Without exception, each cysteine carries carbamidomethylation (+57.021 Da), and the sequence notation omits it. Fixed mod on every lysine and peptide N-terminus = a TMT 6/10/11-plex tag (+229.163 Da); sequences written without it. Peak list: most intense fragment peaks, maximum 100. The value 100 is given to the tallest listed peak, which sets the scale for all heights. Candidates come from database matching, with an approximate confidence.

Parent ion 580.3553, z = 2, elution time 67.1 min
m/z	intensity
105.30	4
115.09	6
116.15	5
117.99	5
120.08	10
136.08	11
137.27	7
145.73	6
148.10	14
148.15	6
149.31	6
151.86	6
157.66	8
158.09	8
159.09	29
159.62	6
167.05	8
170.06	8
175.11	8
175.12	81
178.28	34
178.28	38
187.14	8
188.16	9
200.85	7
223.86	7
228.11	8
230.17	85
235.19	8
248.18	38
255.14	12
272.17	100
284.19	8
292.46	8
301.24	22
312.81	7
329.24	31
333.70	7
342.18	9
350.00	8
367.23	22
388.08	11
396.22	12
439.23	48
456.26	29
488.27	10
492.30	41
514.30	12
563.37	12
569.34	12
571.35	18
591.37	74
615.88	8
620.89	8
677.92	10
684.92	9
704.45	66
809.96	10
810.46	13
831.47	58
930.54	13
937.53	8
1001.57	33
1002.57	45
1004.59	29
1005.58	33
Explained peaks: 136.08 is imm(Y), 158.09 is y1-NH3, 175.12 is y1, 230.17 is intact tag, 301.24 is a1, 329.24 is b1, 342.18 is y3-NH3, 439.23 is y4-NH3, 456.26 is y4, 492.30 is b2, 563.37 is a3, 569.34 is y5, 571.35 is precursor-H2O 2+, 591.37 is b3, 704.45 is b4, 831.47 is y7
First choice: VYVLPPSR
Match probability: 95%
Intensity explained: 45% | Backbone bonds with an ion: 5 of 7 | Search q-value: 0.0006 | Peptide ends: one end was not made by the enzyme

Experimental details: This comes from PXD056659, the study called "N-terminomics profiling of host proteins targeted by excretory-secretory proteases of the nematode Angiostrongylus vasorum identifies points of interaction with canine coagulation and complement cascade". The study covers Canis lupus familiaris and Angiostrongylus vasorum. ProteoMiner enrichment, reduction/alkylation, TMT10plex N-terminal labelling, pooling, trypsin digestion, HPG-ALD polymer negative selection (TAILS), C18 cleanup; nanoLC C18 Orbitrap Fusion Lumos DDA, HCD, positive mode. Sample details: material: serum; health: healthy; tmt channels: Angiostrongylus vasorum ESP-treated and PBS control, 5 dogs each; extract: post-polymer N-terminal peptides (TAILS). The protease used was trypsin. Instrument and fragmentation method: Orbitrap Fusion Lumos, HCD.